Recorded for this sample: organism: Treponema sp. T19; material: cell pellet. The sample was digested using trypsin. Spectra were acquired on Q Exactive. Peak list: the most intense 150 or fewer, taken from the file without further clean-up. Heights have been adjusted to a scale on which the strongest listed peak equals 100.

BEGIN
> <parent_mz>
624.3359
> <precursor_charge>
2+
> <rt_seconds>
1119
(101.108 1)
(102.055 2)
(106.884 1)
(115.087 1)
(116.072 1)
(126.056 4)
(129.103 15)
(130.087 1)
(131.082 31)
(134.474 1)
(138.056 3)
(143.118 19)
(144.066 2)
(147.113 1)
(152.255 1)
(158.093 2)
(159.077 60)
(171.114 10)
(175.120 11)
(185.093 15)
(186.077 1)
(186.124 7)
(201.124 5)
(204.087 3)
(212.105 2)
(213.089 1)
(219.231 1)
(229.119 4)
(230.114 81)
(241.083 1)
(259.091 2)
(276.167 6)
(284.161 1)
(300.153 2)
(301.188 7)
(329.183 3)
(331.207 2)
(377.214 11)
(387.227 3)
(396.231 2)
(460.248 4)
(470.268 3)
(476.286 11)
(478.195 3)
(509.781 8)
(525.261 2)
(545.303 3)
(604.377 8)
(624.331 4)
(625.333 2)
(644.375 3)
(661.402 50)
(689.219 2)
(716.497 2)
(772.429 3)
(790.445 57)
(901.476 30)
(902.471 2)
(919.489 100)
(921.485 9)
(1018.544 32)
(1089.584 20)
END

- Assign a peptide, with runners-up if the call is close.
  #1 SAAVEEGKVTTR | confident

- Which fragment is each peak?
  175.120 y1+, 276.167 y2+, 377.214 y3+, 476.286 y4+, 604.377 y5+, 661.402 y6+, 331.207 y6++, 790.445 y7+, 919.489 y8+, 460.248 y8++, 1018.544 y9+, 509.781 y9++, 1089.584 y10+, 545.303 y10++, 159.077 b2+, 230.114 b3+, 329.183 b4+, 158.093 y1-NH3+, 644.375 y6-NH3+, 772.429 y7-H2O+, 901.476 y8-H2O+, 212.105 b3-H2O+, 131.082 a2+, 301.188 a4+, 143.118 int(AV-CO), 171.114 int(AV), 186.124 int(GK), 201.124 int(VT), 229.119 int(VE), 241.083 int(EE-H2O), 259.091 int(EE), 101.108 imm K, 102.055 imm E, 902.471 y8-H2O+ M+1

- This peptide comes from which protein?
  ATP-dependent zinc metalloprotease FtsH (ftsH, A0A0B7GPU4, Treponema phagedenis), residues 192 to 203; the same sequence is also encoded elsewhere (other genes: 1).

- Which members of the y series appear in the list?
  y1, y2, y3, y4, y5, y6, y7, y8, y9 and y10.